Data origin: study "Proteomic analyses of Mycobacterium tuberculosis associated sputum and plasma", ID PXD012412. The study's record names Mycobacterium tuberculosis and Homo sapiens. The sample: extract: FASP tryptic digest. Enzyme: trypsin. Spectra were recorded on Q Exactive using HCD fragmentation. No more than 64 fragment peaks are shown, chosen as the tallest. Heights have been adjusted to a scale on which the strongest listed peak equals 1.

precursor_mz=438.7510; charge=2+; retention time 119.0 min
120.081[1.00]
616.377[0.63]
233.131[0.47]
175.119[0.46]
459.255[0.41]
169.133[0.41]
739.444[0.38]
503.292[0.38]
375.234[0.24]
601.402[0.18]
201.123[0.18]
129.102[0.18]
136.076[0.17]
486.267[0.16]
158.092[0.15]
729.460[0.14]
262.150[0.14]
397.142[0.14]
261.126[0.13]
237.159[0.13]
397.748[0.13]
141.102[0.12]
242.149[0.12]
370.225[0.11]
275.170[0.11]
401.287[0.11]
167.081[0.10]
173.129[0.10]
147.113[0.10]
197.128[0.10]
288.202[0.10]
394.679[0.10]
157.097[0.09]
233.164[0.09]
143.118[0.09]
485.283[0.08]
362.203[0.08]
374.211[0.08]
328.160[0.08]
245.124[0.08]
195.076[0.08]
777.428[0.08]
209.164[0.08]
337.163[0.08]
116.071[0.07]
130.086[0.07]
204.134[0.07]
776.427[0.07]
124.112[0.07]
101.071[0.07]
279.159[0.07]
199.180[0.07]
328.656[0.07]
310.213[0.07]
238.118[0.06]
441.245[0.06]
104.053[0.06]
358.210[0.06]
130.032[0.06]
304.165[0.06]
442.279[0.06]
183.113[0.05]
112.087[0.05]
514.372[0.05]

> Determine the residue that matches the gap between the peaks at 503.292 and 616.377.
The residue mass of leucine or isoleucine (L/I) is 113.084, which matches the gap of 113.085.

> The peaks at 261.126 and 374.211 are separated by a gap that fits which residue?
The distance between the peaks is 113.085, which fits the residue mass of leucine or isoleucine (L/I), 113.084.

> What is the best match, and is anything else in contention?
M[Oxidation]LLQLSR (almost certain, 99%)

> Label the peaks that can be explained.
y1 at 175.119 | y2 at 262.150 | y3 at 375.234 | y4 at 503.292 | y5 at 616.377 | y6 at 729.460 | b2 at 261.126 | b3 at 374.211 | y1-NH3 at 158.092 | y2-NH3 at 245.124 | y3-NH3 at 358.210 | y4-H2O at 485.283 | y4-NH3 at 486.267 | b2-CH4SO at 197.128 | b3-CH4SO at 310.213 | a2 at 233.131 | immonium Q at 101.071 | immonium M at 104.053 | immonium R-NH3 at 112.087

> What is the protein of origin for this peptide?
Cathepsin G (CTSG, P08311, Homo sapiens), residues 110 to 116.

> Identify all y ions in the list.
y1, y2, y3, y4, y5 and y6.

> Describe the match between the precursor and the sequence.
Against the calculated m/z of 438.7522, the error is -2.8 ppm.